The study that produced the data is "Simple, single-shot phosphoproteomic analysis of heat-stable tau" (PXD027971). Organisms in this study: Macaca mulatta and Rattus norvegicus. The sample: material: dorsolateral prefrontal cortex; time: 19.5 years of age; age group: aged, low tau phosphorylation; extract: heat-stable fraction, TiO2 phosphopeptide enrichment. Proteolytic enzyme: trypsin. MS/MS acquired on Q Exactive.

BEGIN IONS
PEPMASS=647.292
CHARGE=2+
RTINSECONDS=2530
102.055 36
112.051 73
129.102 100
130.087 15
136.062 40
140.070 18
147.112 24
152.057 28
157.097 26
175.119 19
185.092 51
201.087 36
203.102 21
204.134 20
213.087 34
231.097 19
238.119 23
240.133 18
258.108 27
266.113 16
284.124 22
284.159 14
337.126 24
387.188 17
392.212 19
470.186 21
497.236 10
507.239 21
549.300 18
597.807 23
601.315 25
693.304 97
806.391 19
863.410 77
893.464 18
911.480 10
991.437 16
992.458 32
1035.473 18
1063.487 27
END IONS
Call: ETAEGLGEDSTGK [99%]
Monoisotopic mass: 1292.5732 Da | Matched intensity: 57% | Backbone bonds with an ion: 9 of 12 | Neutral mass: 1292.569 Da | Order taken from the database: E1-T2, G7-E8, S10-T11
Annotation: y1-H2O 129.102, y7 693.304, y9 863.410, AE internal 201.087, a1 102.055, b2-H2O 213.087, y10 992.458, y11 1063.487, AEG internal 258.108, y1 147.112, b3-H2O 284.124, b5-H2O 470.186, a2 203.102, y5 507.239, y2 204.134, b2 231.097, y4 392.212, y8 806.391, y1-NH3 130.087